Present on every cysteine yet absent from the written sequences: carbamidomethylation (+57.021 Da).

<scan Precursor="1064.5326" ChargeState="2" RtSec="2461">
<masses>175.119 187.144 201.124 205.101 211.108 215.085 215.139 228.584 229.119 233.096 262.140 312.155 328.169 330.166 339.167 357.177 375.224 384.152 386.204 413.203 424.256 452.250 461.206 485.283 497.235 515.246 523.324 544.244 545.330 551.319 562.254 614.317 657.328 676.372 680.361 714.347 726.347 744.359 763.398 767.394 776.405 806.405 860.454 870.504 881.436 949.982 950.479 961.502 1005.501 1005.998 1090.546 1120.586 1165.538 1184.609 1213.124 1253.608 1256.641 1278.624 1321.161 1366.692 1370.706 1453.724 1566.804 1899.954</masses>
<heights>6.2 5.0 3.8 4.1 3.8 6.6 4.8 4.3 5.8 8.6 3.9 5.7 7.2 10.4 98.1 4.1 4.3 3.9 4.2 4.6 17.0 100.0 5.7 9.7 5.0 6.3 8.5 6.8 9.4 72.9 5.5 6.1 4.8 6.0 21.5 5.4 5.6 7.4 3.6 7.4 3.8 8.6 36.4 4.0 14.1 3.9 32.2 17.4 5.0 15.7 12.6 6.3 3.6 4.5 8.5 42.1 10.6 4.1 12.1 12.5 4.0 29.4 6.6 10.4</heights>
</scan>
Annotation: y11 at 1253.608 | y8 at 860.454 | y13 at 1453.724 | y9 at 961.502 | y10 at 1090.546 | y12 at 1366.692 | int(TLD) at 330.166 | y5 at 545.330 | b2 at 233.096 | b7-H2O at 744.359 | b3-H2O at 328.169 | b5-H2O at 544.244 | b2-H2O at 215.085 | y14 at 1566.804 | y6 at 676.372 | int(TLD-H2O) at 312.155 | b4 at 461.206 | b5 at 562.254 | b6-H2O at 657.328 | y3 at 375.224 | a2 at 205.101 | y2 at 262.140 | y7 at 763.398
Putative IDs: {"MTLDTLSIYETPSMGLLDK": "99%"}
Monoisotopic mass: 2127.0479 Da
Cleavages seen: 14 of 18
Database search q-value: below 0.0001
Protein match: Eukaryotic translation initiation factor 3 subunit B (EIF3B, P55884)
Residues: 441-459
Protein's organism: Homo sapiens

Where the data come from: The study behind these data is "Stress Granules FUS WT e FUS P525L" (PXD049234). The sample under study is from Homo sapiens. Experimental condition: material: stress granule immunoprecipitate; genotype: FUS wild type; treatment: anti-GFP pull-down (GFP-G3BP1); stress: sodium arsenite 0.5 mM. Enzyme used for proteolysis: trypsin. The measurements used Orbitrap Exploris 480 as the mass spectrometer and HCD for fragmentation.